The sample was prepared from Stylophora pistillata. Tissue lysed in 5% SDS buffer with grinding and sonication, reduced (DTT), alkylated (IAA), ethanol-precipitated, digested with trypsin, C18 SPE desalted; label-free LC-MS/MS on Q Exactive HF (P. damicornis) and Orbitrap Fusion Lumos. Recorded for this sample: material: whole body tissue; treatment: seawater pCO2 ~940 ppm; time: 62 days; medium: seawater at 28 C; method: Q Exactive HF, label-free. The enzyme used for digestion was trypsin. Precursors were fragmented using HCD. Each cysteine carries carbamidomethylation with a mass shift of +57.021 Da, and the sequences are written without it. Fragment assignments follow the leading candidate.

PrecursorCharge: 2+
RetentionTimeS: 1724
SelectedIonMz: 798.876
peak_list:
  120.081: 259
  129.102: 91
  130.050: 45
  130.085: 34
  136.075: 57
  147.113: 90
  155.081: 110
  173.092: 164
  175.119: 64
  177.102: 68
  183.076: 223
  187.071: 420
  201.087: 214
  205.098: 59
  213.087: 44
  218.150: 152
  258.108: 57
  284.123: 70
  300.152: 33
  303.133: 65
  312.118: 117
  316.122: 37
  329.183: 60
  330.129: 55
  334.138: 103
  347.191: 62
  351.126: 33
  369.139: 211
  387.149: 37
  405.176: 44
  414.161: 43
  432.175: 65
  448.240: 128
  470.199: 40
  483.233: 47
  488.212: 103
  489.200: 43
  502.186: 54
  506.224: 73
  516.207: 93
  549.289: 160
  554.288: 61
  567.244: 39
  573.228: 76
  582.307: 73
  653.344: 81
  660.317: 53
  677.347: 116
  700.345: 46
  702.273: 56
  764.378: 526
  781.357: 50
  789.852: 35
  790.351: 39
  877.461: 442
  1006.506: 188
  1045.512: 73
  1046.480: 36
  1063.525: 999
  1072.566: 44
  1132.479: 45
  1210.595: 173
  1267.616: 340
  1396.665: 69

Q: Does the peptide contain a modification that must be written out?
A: Nope.

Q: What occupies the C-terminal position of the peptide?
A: K, that is, lysine.

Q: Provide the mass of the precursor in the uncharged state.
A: 1595.737 Da; that is (m/z − 1.00728) times 2.

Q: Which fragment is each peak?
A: 120.081 Imm-F, 129.102 y1-H2O, 130.085 y1-NH3, 147.113 y1, 173.092 a2, 177.102 int. GF-CO, 183.076 b2-H2O, 187.071 int. EG, 201.087 b2, 205.098 int. GF, 218.150 y2, 258.108 int. AEG, 312.118 b3-H2O, 329.183 y3-H2O, 330.129 b3, 334.138 int. EGF, 347.191 y3, 369.139 b4-H2O, 387.149 b4, 405.176 int. AEGF, 448.240 y4, 516.207 b5-H2O, 549.289 y5, 573.228 b6-H2O, 660.317 y6-NH3, 677.347 y6, 702.273 b7-H2O, 764.378 y7, 877.461 y8, 1006.506 y9, 1045.512 y10-H2O, 1063.525 y10, 1132.479 b11-NH3, 1210.595 y11, 1267.616 y12, 1396.665 y13

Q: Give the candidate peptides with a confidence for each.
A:
1) EAEGFGELSQTTEAK, very high

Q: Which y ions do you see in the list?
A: y1, y2, y3, y4, y5, y6, y7, y8, y9, y10, y11, y12 and y13.

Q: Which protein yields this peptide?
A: Trifunctional enzyme subunit alpha, mitochondrial (HADHA, A0A2B4SHH5), residues 317 to 331.

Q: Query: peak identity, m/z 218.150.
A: The ion at m/z 218.150 is y2, corresponding to the last 2 residues (AK), charge 1+.